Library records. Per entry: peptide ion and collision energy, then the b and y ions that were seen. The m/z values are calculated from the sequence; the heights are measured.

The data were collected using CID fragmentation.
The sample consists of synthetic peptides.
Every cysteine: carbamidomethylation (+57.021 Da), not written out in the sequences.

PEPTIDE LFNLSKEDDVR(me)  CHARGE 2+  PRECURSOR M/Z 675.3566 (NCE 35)
189.13  10 <y1>
261.16  110 <b2>
288.20  629 <y2>
324.15  20 <y5++>
352.21  20 <b6++>
375.20  370 <b3>
388.20  30 <y6++>
403.23  170 <y3>
416.73  30 <b7++>
431.72  150 <y7++>
474.25  20 <b8++>
488.29  190 <b4>
518.26  140 <y4>
531.76  40 <b9++>
545.28  699 <y9++>
575.32  250 <b5>
581.29  100 <b10++>
618.81  509 <y10++>
647.30  829 <y5>
703.41  30 <b6>
775.39  370 <y6>
832.46  120 <b7>
862.43  999 <y7>
947.48  130 <b8>
975.51  290 <y8>
1062.51  809 <b9>
1089.55  230 <y9>
1161.58  110 <b10>

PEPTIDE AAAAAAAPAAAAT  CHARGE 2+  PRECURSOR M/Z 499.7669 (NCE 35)
191.10  40 <y2>
214.12  70 <b3>
262.14  40 <y3>
285.16  220 <b4>
333.18  30 <y4>
356.19  440 <b5>
404.21  20 <y5>
427.23  999 <b6>
572.30  649 <y7>
595.32  30 <b8>
643.34  280 <y8>
666.36  90 <b9>
714.38  130 <y9>
737.39  200 <b10>
785.42  40 <y10>
808.43  210 <b11>
879.47  300 <b12>

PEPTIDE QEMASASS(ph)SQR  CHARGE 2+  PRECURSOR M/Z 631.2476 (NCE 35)
258.11  120 <b2>
303.18  150 <y2>
358.14  20 <y6++>
389.15  190 <b3>
390.21  20 <y3>
401.66  20 <y7++>
437.18  60 <y8++>
460.19  160 <b4>
502.70  250 <y9++>
547.22  190 <b5>
557.21  500 <y4>
567.22  70 <y10++>
618.26  140 <b6>
644.24  999 <y5>
705.29  80 <b7>
715.28  719 <y6>
802.31  999 <y7>
872.29  10 <b8>
873.35  440 <y8>
959.32  10 <b9>
1004.39  260 <y9>
1087.38  60 <b10>